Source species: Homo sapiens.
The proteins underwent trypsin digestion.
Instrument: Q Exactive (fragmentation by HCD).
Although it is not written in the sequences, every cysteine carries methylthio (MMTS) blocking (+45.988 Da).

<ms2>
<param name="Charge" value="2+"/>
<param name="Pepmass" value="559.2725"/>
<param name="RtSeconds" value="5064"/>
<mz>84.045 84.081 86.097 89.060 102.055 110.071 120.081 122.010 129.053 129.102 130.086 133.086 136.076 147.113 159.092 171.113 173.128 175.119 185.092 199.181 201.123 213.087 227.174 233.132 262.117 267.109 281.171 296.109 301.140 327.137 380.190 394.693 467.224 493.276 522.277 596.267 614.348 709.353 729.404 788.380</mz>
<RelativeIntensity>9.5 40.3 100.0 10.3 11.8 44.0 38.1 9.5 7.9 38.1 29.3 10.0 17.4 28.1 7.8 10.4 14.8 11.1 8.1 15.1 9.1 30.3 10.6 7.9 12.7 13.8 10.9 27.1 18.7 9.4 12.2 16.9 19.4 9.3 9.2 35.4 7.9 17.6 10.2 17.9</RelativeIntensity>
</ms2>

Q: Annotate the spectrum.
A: 84.045 is imm. E-H2O, 84.081 is imm. K-NH3, 86.097 is imm. L/I, 102.055 is a1, 110.071 is imm. H, 129.102 is y1-H2O, 130.086 is y1-NH3, 147.113 is y1, 173.128 is int(TV-CO), 199.181 is int(IL-CO), 201.123 is int(TV), 213.087 is b2-H2O, 227.174 is int(IL), 267.109 is int(HE), 296.109 is y2, 380.190 is int(HEI), 394.693 is y6²⁺, 467.224 is b4, 493.276 is int(HEIL), 522.277 is y4, 596.267 is b5, 709.353 is b6, 788.380 is y6

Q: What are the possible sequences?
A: {"[+42.0106]-STVHEILCK": "99%"}